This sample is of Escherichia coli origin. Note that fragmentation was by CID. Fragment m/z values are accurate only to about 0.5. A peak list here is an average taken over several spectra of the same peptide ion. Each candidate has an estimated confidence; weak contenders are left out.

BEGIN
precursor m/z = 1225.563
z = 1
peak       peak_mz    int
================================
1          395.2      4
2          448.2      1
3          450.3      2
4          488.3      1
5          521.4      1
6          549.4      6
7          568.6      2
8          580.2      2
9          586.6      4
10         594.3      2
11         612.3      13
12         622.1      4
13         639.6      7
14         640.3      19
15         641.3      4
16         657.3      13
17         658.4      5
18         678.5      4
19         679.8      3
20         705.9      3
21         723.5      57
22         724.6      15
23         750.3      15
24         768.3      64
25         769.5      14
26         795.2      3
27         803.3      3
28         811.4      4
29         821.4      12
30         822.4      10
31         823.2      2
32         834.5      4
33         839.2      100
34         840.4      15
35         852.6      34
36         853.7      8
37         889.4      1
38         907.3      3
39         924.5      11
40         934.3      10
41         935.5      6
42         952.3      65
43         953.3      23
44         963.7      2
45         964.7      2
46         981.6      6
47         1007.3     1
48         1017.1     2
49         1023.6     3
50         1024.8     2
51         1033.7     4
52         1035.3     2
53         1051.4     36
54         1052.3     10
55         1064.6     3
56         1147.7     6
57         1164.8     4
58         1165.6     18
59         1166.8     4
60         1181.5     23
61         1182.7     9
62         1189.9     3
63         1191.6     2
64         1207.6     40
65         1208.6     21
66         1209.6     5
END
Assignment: C[+39.9949]TEEHQAIVR
Est. probability: 99%
Calculated mass: 1224.5557 Da | Explained intensity: 68% | Bond coverage: 7 of 9 | From protein: Uncharacterized protein YggL (yggL, P38521) | Residues the ladder does not order: C1-E3
Peak labels:
- y6, 723.5
- y7, 852.6
- b5, 640.3
- b6, 768.3
- b7, 839.2
- b8, 952.3
- b9, 1051.4
- b6-18, 750.3
- b7-18, 821.4
- b8-18, 934.3
- a5, 612.3
- a8, 924.5
- precursor-18, 1207.6
- b5 isotope, 641.3
- y6 isotope, 724.6
- y7 isotope, 853.7
- b8 isotope, 953.3
- b9 isotope, 1052.3